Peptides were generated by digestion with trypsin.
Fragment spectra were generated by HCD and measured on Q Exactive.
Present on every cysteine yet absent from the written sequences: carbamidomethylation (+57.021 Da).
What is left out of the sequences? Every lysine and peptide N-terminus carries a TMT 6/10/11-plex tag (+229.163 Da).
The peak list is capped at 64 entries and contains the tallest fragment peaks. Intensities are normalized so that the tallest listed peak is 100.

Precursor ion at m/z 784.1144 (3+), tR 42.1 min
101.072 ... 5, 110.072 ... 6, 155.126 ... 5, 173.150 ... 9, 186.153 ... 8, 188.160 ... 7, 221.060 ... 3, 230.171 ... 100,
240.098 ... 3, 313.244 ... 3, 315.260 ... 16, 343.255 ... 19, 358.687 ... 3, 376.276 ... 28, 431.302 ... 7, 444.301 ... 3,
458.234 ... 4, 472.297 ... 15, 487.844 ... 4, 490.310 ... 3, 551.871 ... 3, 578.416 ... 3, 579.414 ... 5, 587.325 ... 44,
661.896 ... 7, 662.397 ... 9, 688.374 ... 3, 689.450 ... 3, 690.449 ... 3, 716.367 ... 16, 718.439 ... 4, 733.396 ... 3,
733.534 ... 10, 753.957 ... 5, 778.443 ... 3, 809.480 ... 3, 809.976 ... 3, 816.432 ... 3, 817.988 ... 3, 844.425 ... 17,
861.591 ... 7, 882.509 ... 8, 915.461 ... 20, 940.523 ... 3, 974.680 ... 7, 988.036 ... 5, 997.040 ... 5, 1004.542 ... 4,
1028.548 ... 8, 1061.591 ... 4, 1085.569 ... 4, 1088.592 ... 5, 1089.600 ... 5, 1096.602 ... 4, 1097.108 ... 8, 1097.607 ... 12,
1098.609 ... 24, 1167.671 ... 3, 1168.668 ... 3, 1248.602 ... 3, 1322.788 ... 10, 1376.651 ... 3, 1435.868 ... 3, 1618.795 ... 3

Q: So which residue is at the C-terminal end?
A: It is lysine (K).

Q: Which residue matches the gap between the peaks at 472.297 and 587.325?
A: Gap 115.028: aspartate (D), residue mass 115.027.

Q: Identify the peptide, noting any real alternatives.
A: IEDEQALGM(+31.99)QLQKK
Assignment confidence: fairly high, 90%

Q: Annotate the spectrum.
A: 376.276: y1; 733.534: y2; 861.591: y3; 431.302: y3(2+); 974.680: y4; 487.844: y4(2+); 551.871: y5(2+); 1322.788: y7; 661.896: y7(2+); 1435.868: y8; 718.439: y8(2+); 753.957: y9(2+); 817.988: y10(2+); 882.509: y11(2+); 1004.542: y13(2+); 343.255: b1; 472.297: b2; 587.325: b3; 716.367: b4; 844.425: b5; 915.461: b6; 1028.548: b7; 1085.569: b8; 1248.602: b9; 1376.651: b10; 988.036: b13(2+); 809.480: y10-NH3(2+); 315.260: a1; 444.301: a2; 688.374: a4; 816.432: a5; 778.443: precursor-NH3(3+); 221.060: internal GM(+31.99); 101.072: immonium Q; 230.171: whole tag; 662.397: y7(2+)+i; 809.976: y10-NH3(2+)+i

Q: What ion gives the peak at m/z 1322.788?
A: Peak at m/z 1322.788, assigned y7: the last 7 residues (GMQLQKK), charge 1+.

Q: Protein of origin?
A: Myosin-4 (Myh4, Q5SX39), residues 1098 to 1111; the same sequence is also encoded elsewhere (other genes: 1).

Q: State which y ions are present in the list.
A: y1, y2, y3, y4, y5, y7, y8, y9, y10, y11 and y13.

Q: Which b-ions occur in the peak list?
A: b1, b2, b3, b4, b5, b6, b7, b8, b9, b10 and b13.